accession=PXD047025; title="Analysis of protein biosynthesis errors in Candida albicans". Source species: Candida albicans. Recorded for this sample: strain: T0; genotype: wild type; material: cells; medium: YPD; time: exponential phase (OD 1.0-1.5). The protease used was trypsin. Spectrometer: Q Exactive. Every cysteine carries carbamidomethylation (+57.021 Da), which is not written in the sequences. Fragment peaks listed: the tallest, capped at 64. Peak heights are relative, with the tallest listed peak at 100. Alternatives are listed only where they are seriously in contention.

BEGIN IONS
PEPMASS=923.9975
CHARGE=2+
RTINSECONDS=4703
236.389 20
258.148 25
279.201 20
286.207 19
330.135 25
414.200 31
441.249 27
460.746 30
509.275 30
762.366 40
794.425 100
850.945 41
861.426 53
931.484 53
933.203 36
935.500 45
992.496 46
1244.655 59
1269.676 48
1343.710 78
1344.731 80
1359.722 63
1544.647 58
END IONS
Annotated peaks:
* 258.15 = b3+
* 794.43 = y6+
* 931.48 = y7+
* 1244.66 = y10+
* 1343.71 = y11+
Candidate: TGVFVVEALHPFEVFR
Certainty: 0.90
Next best: n/a
Theoretical neutral mass: 1845.9778 Da | Mass error: +1.5 ppm | Matched intensity: 31% | Bonds covered: 5 of 15 | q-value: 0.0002 | Species: Candida albicans | Order not shown by the fragments: T1-V3, F4-V5, E7-L9, P11-R16